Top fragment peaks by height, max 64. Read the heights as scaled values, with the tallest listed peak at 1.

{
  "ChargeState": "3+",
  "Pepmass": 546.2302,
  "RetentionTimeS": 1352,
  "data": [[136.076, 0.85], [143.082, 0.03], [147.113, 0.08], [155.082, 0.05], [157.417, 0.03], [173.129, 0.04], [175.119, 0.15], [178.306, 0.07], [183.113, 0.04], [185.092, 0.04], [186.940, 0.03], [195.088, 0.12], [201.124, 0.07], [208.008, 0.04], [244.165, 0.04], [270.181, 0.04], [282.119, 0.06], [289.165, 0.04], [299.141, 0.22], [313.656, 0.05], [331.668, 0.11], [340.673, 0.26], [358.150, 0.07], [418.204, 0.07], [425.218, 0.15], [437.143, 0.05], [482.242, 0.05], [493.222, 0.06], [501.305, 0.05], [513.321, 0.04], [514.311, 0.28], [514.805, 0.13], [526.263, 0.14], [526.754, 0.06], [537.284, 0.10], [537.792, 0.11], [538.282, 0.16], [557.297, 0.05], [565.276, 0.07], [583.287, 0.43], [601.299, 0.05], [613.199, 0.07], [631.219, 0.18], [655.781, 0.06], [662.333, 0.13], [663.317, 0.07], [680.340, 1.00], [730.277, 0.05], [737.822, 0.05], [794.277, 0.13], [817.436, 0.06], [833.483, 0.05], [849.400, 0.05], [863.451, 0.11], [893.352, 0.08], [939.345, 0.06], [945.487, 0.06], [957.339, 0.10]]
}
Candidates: {"YYGHSM[+15.9949]SDPGTSYR": "90%"}
Modifications: oxidation on M6
Theoretical neutral mass: 1635.6624 Da
Error: +3.9 ppm
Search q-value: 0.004
Neutral mass: 1635.669 Da
Order taken from the database: G3-D8, S12-Y13
Explained peaks: 136.076 is Y immonium; 155.082 is PG internal; 175.119 is y1; 195.088 is GH internal; 282.119 is GHS internal; 299.141 is a2; 331.668 is y6-H2O^2+; 340.673 is y6^2+; 358.150 is YGH internal; 425.218 is y3; 526.263 is y4; 565.276 is y5-H2O; 583.287 is y5; 655.781 is y12^2+; 662.333 is y6-H2O; 663.317 is y6-NH3; 680.340 is y6; 893.352 is b8-CH4SO; 939.345 is b8-H2O; 957.339 is b8

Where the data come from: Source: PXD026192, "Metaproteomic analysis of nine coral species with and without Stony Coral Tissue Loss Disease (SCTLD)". Recorded for this sample: organism: Pseudodiploria strigosa; material: coral nubbin (tissue with skeleton). Digestion enzyme: trypsin. Run on Orbitrap Fusion Lumos.